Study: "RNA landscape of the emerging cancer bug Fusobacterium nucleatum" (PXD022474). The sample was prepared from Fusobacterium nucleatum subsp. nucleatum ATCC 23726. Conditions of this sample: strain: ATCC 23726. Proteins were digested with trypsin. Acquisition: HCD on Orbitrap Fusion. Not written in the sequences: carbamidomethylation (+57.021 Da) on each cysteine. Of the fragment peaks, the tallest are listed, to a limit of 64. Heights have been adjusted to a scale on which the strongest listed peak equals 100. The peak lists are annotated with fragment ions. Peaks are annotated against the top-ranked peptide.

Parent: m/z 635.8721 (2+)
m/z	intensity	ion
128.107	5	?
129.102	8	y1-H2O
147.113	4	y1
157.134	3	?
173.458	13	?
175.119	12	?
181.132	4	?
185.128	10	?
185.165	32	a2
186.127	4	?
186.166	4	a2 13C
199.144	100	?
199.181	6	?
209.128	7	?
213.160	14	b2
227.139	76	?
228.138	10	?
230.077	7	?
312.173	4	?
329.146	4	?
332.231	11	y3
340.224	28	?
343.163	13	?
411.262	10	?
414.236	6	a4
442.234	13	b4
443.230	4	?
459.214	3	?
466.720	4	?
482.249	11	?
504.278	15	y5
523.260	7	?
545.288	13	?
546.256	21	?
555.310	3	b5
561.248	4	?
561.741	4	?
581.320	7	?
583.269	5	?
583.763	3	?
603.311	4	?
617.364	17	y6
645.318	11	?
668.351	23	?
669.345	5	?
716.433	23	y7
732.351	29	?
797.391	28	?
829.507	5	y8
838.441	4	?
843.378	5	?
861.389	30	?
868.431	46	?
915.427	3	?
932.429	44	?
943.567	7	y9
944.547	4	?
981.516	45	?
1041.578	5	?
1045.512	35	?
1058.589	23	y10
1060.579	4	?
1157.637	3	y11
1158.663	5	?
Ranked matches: {"IVDNIVIGDGKK": 0.99}
Mods: none; Monoisotopic mass: 1269.7293 Da; Precursor error: +0.3 ppm; Share of listed intensity explained: 20%; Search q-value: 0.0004; Protein: Glucose-1-phosphate adenylyltransferase (glgC, Q8RF63); Precursor neutral mass: 1269.730 Da; Stretches of unproven order: G8-D9, G10-K11